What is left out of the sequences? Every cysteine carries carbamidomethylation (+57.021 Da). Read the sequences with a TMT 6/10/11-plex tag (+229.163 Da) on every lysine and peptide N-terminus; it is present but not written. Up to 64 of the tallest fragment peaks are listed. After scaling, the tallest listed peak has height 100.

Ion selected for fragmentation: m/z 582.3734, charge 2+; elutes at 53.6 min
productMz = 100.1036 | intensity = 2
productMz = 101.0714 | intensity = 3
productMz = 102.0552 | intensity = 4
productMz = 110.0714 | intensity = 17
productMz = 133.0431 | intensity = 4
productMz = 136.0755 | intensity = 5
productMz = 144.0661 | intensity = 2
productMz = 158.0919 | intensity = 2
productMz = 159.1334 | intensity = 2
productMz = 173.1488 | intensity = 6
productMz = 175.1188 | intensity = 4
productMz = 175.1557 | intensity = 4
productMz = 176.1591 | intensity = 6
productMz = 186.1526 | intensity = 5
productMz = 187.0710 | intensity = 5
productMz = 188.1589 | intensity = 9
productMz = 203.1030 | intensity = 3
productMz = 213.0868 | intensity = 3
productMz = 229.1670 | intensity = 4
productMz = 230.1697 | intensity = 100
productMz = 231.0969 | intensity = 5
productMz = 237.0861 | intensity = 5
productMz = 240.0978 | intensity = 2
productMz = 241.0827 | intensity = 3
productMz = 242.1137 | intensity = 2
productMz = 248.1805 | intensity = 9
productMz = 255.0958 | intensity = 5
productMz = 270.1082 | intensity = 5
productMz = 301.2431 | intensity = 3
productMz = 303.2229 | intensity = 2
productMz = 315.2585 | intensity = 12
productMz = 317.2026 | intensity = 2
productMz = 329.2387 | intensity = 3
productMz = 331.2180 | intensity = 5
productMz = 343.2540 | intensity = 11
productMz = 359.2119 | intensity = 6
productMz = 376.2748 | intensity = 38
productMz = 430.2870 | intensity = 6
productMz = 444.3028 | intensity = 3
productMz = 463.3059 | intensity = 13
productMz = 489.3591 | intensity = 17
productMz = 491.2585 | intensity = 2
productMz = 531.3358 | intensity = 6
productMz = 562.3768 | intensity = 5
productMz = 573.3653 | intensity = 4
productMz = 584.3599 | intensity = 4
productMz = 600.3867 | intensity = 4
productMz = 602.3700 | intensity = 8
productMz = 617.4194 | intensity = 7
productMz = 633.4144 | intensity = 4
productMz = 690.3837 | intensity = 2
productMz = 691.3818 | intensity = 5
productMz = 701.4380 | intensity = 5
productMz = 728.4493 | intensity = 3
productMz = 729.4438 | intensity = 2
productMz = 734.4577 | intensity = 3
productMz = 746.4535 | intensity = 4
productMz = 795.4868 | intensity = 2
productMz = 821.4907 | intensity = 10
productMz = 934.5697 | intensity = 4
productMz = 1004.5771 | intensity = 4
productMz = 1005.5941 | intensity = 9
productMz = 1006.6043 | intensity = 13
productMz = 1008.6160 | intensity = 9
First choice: ISTAVSK, confident
Elemental formula: C46[13C]8H96N10[15N]2O15 | Theoretical neutral mass: 1162.7327 Da | Intensity explained: 49% | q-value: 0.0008
Peak identities:
- 376.2748: y1
- 463.3059: y2
- 562.3768: y3
- 633.4144: y4
- 734.4577: y5
- 821.4907: y6
- 343.2540: b1
- 430.2870: b2
- 531.3358: b3
- 602.3700: b4
- 701.4380: b5
- 584.3599: b4-H2O
- 315.2585: a1
- 573.3653: precursor-H2O++
- 230.1697: whole tag

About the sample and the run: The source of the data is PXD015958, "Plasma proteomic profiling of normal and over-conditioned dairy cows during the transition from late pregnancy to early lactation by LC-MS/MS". The sample under study is from Bos taurus. Conditions of this sample: strain: Holstein; material: blood plasma. Enzyme: trypsin. Measured on Q Exactive Plus.